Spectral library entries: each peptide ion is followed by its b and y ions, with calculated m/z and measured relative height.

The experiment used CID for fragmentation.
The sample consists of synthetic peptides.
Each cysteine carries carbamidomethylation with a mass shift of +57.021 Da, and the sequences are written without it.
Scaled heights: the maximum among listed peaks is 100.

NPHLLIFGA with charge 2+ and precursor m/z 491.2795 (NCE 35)
147.0764[8] "y2"
294.1448[57] "y3"
407.2289[29] "y4"
418.2449[15] "b7^2+"
434.2580[5] "y8^2+"
446.7556[52] "b8^2+"
462.2459[4] "b4"
520.3130[1] "y5"
575.3300[30] "b5"
688.4141[100] "b6"
770.4559[2] "y7"
835.4825[65] "b7"
892.5040[4] "b8"

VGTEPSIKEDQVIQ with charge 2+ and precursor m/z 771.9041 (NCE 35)
258.1448[1] "b3"
260.1605[19] "y2"
359.2289[5] "y3"
387.1874[23] "b4"
471.2505[1] "b9^2+"
484.2402[2] "b5"
487.2875[4] "y4"
528.7640[2] "b10^2+"
571.2722[4] "b6"
578.8140[10] "y10^2+"
592.7933[13] "b11^2+"
602.3144[4] "y5"
642.3275[53] "b12^2+"
643.3353[16] "y11^2+"
684.3563[51] "b7"
693.8592[5] "y12^2+"
698.8696[100] "b13^2+"
722.3699[3] "y13^2+"
731.3570[4] "y6"
812.4512[8] "b8"
859.4520[15] "y7"
941.4938[5] "b9"
972.5360[3] "y8"
1056.5208[9] "b10"
1059.5681[4] "y9"
1156.6208[66] "y10"
1184.5793[12] "b11"
1283.6478[60] "b12"
1285.6635[14] "y11"
1396.7318[49] "b13"

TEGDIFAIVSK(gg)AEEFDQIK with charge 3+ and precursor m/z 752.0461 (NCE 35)
231.0975[27] "b2"
260.1969[5] "y2"
288.1190[7] "b3"
388.2554[12] "y3"
390.2003[1] "y6^2+"
403.1460[29] "b4"
454.7216[3] "y7^2+"
490.2402[2] "y8^2+"
503.2824[16] "y4"
516.2300[14] "b5"
611.3091[15] "y9^2+"
638.3326[4] "b11^2+"
650.3508[27] "y5"
654.8251[45] "y10^2+"
663.2985[11] "b6"
673.8512[4] "b12^2+"
704.3594[55] "y11^2+"
734.3356[26] "b7"
738.3724[7] "b13^2+"
760.9014[11] "y12^2+"
779.3934[30] "y6"
796.4199[25] "y13^2+"
802.8937[7] "b14^2+"
847.4196[15] "b8"
869.9542[100] "y14^2+"
876.4280[4] "b15^2+"
908.4360[29] "y7"
926.4962[74] "y15^2+"
933.9415[6] "b16^2+"
946.4880[10] "b9"
979.4731[34] "y8"
984.0096[42] "y16^2+"
997.9707[5] "b17^2+"
1033.5200[5] "b10"
1054.5128[7] "b18^2+"
1077.0416[5] "y18^2+"
1221.6110[6] "y9"
1275.6580[1] "b11"
1308.6431[13] "y10"
1407.7114[6] "y11"
1520.7955[2] "y12"

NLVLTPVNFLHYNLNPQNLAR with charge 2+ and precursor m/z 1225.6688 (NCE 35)
440.2867[3] "b4"
473.2831[4] "y4"
541.3344[7] "b5"
601.3416[2] "y5"
638.3872[2] "b6"
670.3469[3] "y11^2+"
698.3944[73] "y6"
737.4556[1] "b7"
800.4232[2] "y13^2+"
812.4373[39] "y7"
851.4985[2] "b8"
857.4446[7] "y14^2+"
906.9788[1] "y15^2+"
925.5214[21] "y8"
955.5052[100] "y16^2+"
989.5309[3] "b17^2+"
998.5670[12] "b9"
1006.0291[46] "y17^2+"
1039.5643[61] "y9"
1046.5524[2] "b18^2+"
1062.5710[38] "y18^2+"
1103.0944[9] "b19^2+"
1111.6510[15] "b10"
1168.6473[8] "y20^2+"
1202.6277[71] "y10"
1248.7100[15] "b11"
1339.6865[93] "y11"
1411.7732[22] "b12"
1452.7706[37] "y12"
1525.8162[9] "b13"
1599.8390[21] "y13"
1638.9003[14] "b14"
1713.8820[25] "y14"
1752.9431[27] "b15"
1812.9503[5] "y15"
1910.0032[83] "y16"
1978.0546[2] "b17"

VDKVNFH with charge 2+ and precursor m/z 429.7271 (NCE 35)
156.0768[22] "y1"
215.1026[11] "b2"
303.1452[9] "y2"
322.6794[100] "y5^2+"
343.1976[6] "b3"
352.1923[9] "b6^2+"
380.1928[54] "y6^2+"
417.1881[24] "y3"
442.2660[12] "b4"
516.2565[47] "y4"
556.3090[3] "b5"
644.3515[30] "y5"
703.3774[22] "b6"
759.3784[14] "y6"

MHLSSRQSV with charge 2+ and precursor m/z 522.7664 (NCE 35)
205.1183[1] "y2"
269.1067[74] "b2"
382.1907[41] "b3"
420.7109[7] "b7^2+"
457.2462[47] "y8^2+"
464.2269[21] "b8^2+"
469.2228[4] "b4"
489.2780[3] "y4"
576.3100[9] "y5"
663.3420[61] "y6"
712.3559[3] "b6"
776.4261[100] "y7"
840.4145[1] "b7"
913.4850[4] "y8"

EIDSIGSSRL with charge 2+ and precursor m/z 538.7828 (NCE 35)
243.1339[3] "b2"
288.2030[3] "y2"
358.1609[1] "b3"
375.2350[11] "y3"
417.7194[2] "y8^2+"
445.1929[6] "b4"
462.2671[11] "y4"
473.2354[32] "b9^2+"
519.2885[100] "y5"
558.2770[10] "b5"
615.2985[3] "b6"
632.3726[8] "y6"
702.3304[1] "b7"
719.4046[5] "y7"
834.4316[13] "y8"
945.4636[2] "b9"

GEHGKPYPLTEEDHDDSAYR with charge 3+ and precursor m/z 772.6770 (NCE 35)
306.1428[13] "y5^2+"
324.1302[8] "b3"
338.1823[1] "y2"
363.6563[2] "y6^2+"
381.1517[11] "b4"
385.1850[2] "b7^2+"
409.2194[3] "y3"
432.1858[8] "y7^2+"
433.7114[2] "b8^2+"
489.6992[2] "y8^2+"
490.2534[4] "b9^2+"
496.2514[2] "y4"
509.2467[16] "b5"
554.2205[5] "y9^2+"
605.2986[3] "b11^2+"
606.2994[5] "b6"
611.2784[11] "y5"
618.7418[4] "y10^2+"
669.8199[13] "b12^2+"
726.3053[19] "y6"
727.3333[29] "b13^2+"
795.8628[5] "b14^2+"
853.3763[9] "b15^2+"
855.8657[6] "y14^2+"
863.3642[13] "y7"
904.3921[100] "y15^2+"
910.8897[10] "b16^2+"
954.4058[2] "b17^2+"
968.4396[11] "y16^2+"
978.3912[18] "y8"
979.4996[8] "b9"
989.9243[4] "b18^2+"
996.9503[35] "y17^2+"
1065.4797[3] "y18^2+"
1071.4559[6] "b19^2+"
1080.5472[3] "b10"
1107.4337[7] "y9"
1209.5898[4] "b11"
1236.4763[5] "y10"
1337.5240[4] "y11"
1338.6324[5] "b12"
1450.6080[1] "y12"
1453.6594[4] "b13"
1547.6609[3] "y13"